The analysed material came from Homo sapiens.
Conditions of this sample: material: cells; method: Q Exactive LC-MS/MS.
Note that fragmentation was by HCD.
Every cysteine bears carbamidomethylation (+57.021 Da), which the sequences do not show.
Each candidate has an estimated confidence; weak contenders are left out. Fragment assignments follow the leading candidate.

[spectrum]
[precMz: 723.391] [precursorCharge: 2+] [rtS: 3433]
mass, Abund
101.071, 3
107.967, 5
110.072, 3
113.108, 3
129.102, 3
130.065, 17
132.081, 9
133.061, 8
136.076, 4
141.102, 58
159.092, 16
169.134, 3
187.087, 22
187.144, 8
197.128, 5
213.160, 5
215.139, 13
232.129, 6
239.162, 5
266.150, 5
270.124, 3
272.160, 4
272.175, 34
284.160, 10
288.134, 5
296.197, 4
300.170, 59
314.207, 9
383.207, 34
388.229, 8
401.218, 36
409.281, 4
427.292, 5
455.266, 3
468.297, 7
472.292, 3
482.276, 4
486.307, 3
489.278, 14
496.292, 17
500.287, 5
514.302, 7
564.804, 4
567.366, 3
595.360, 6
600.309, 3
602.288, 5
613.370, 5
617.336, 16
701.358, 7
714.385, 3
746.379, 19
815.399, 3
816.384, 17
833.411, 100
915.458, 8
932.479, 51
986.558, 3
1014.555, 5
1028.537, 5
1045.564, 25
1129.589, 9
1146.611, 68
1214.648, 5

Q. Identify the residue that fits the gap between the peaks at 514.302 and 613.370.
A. Between the peaks lies a gap of 99.068, matching valine (V), for which the residue mass is 99.068.

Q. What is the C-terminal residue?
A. It is asparagine (N).

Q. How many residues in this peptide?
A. Number of residues: 12.

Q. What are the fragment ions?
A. 133.061 y1+, 232.129 y2+, 388.229 y3+, 489.278 y4+, 617.336 y5+, 746.379 y6+, 833.411 y7+, 932.479 y8+, 1045.564 y9+, 1146.611 y10+, 300.170 b2+, 401.218 b3+, 514.302 b4+, 613.370 b5+, 1214.648 b10+, 600.309 y5-NH3+, 815.399 y7-H2O+, 816.384 y7-NH3+, 915.458 y8-NH3+, 1028.537 y9-NH3+, 1129.589 y10-NH3+, 564.804 y10-H2O++, 383.207 b3-H2O+, 496.292 b4-H2O+, 595.360 b5-H2O+, 272.175 a2+, 486.307 a4+, 714.385 prec-H2O++, 187.144 int TL-CO, 197.128 int TL-H2O, 213.160 int LV, 215.139 int TL, 270.124 int WT-H2O, 288.134 int WT, 296.197 int TLV-H2O, 314.207 int TLV, 500.287 int WTLV, 101.071 imm(Q), 159.092 imm(W)

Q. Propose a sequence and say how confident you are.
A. LWTLVSEQTRVN (confident)

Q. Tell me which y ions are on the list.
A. y1, y2, y3, y4, y5, y6, y7, y8, y9 and y10.

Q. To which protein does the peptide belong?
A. Large ribosomal subunit protein uL15 (RPL27A, P46776), residues 78 to 89.